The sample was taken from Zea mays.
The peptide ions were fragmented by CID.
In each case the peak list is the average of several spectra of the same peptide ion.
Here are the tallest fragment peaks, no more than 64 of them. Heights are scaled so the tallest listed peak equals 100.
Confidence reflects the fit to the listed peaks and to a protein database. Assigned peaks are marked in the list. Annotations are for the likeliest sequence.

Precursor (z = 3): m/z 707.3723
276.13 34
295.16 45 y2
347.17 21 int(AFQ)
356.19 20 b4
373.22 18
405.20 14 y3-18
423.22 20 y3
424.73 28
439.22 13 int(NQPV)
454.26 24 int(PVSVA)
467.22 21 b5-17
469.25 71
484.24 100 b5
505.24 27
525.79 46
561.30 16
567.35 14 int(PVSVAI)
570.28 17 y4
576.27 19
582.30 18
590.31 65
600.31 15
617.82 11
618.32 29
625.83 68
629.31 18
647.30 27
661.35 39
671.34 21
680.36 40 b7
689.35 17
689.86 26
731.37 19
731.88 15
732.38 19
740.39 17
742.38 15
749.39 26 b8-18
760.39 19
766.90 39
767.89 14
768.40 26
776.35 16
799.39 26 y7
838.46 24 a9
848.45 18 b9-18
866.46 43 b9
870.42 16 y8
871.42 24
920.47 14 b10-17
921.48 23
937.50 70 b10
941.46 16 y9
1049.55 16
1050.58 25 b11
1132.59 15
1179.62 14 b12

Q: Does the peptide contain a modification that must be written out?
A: Nope.

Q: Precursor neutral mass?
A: By the relation M = (m/z − 1.00728) × 3, M is 2119.095 Da.

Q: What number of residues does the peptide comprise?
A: Peptide length = 21 residues.

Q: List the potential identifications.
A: AVANQPVSVAIEAAGTAFQLY
Confidence: 0.99

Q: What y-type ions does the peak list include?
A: y2, y3, y4, y7, y8 and y9.

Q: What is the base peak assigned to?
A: That's b5 at m/z 484.24, in other words the first 5 residues (AVANQ), charge 1+.